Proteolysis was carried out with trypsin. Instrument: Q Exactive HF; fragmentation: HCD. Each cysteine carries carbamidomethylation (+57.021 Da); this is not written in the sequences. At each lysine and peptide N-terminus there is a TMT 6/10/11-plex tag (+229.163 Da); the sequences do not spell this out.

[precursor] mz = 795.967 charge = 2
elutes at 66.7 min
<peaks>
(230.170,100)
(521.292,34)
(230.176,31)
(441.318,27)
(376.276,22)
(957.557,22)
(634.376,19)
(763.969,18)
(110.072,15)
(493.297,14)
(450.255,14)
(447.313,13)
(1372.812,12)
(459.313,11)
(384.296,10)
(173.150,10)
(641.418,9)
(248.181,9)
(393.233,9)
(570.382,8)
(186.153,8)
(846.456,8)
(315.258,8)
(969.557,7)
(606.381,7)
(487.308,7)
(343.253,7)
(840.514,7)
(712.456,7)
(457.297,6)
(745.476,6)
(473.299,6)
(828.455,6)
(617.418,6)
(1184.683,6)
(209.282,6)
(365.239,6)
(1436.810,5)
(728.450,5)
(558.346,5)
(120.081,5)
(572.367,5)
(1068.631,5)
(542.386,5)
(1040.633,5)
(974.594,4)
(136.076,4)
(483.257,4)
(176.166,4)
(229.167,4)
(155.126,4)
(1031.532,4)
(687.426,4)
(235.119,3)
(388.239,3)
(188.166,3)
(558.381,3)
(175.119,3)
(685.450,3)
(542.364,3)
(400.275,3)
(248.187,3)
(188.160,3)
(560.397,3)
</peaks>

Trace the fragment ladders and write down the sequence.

From precursor m/z 795.967 and charge 2+, the neutral mass comes to 1589.919 Da.

y ions in order from the C-terminus, measured from water plus a proton (19.018):
y1 376.276: +357.258 = K(+229.16)
y2 447.313: +71.037 = A
y3 560.397: +113.084 = L/I
y4 617.418: +57.021 = G
y5 745.476: +128.058 = Q
y7 957.557: +212.081 = tentatively D + P, order unknown
The gap from the last y ion to the whole peptide (MH+) is 633.37, which corresponds to a gap of unknown composition

b series | from N-terminus | start H+ (1.007):
b1 393.233: +392.226 = Y with the terminal +229.16
b2 450.255: +57.022 = G
b3 521.292: +71.037 = A
b4 634.376: +113.084 = L/I
b6 846.456: +212.080 = tentatively D + P, order unknown
b8 1031.532: +185.076 = tentatively A + N, or G + Q, order unknown
Beyond the last b ion, up to the whole peptide (MH+, less water): 541.38 = a gap of unknown composition

Putting the steps together: YGAL[212.080]QGLAK. This is not a full sequence. L is written for L/I.

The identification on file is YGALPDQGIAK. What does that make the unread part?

212.080 Da is PD, whose residues add up to 212.080.
The peptide's calculated mass is 1589.918 Da.

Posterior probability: 99%
Peak annotations: 136.076 (imm Y) | 230.170 (tag ion) | 365.239 (a1) | 376.276 (y1) | 393.233 (b1) | 447.313 (y2) | 450.255 (b2) | 493.297 (a3) | 521.292 (b3) | 542.386 (y3-H2O) | 560.397 (y3) | 606.381 (a4) | 617.418 (y4) | 634.376 (b4) | 728.450 (y5-NH3) | 745.476 (y5) | 846.456 (b6) | 957.557 (y7) | 1031.532 (b8)